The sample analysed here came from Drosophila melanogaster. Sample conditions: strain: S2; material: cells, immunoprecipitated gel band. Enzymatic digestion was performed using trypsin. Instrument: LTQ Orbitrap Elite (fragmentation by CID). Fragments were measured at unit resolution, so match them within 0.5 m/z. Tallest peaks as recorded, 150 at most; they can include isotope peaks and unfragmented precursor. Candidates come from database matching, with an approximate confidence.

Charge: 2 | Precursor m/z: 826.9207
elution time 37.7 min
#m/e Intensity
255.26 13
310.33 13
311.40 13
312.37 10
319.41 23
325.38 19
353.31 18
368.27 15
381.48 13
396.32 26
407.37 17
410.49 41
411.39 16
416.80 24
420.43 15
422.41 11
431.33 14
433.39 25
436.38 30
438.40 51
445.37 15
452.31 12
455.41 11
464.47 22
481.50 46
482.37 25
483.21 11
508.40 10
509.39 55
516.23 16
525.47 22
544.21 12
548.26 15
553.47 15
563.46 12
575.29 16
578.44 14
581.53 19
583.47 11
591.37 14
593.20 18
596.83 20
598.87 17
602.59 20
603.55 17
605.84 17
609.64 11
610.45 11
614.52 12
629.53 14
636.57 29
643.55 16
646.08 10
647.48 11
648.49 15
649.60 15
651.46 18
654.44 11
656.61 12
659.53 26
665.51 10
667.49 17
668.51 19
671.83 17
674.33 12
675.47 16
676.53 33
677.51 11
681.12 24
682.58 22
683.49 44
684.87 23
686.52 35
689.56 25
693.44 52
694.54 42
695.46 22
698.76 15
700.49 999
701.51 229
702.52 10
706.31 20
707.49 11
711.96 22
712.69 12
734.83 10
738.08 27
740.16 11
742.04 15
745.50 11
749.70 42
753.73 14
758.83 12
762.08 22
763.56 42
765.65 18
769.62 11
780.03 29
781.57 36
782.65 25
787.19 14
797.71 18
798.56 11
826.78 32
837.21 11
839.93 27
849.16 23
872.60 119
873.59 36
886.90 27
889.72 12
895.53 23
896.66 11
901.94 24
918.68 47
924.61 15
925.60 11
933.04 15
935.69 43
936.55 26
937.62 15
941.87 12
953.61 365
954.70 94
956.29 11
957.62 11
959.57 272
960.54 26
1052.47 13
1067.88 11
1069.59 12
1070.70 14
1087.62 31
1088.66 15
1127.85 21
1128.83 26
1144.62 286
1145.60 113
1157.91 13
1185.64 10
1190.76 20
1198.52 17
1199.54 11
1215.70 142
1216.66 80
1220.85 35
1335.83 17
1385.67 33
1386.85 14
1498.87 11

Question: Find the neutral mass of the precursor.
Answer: 1651.827 Da = 2 × (m/z − 1.00728).

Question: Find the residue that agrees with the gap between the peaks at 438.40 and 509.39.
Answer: Observed difference: 70.99. Matching residue: alanine (A). Residue mass: 71.04.

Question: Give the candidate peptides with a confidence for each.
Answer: GPIGLAGQSGDPGLNGSR, near certain, 99%

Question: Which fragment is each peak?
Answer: 319.41 [y3], 410.49 [a5], 433.39 [y4], 438.40 [b5], 481.50 [a6], 509.39 [b6], 676.53 [b8-H2O], 682.58 [y7-H2O], 683.49 [y7-NH3], 693.44 [y15++], 694.54 [b8], 695.46 [b8 M+1], 700.49 [y7], 701.51 [y7 M+1], 763.56 [b9-H2O], 781.57 [b9], 872.60 [y9], 873.59 [y9 M+1], 935.69 [b11-H2O], 953.61 [b11], 954.70 [b11 M+1], 959.57 [y10], 960.54 [y10 M+1], 1087.62 [y11], 1088.66 [y11 M+1], 1144.62 [y12], 1145.60 [y12 M+1], 1215.70 [y13], 1216.66 [y13 M+1], 1220.85 [b14]

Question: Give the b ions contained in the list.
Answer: b5, b6, b8, b9, b11 and b14.

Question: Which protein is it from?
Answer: Viking, isoform A (vkg, Q9VMV5), residues 388 to 405 (other genes whose proteins hold it: 1).

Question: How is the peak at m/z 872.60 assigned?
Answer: The signal at m/z 872.60 is annotated y9: the last 9 residues (GDPGLNGSR), charge 1+.

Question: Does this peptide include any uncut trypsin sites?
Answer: There are none.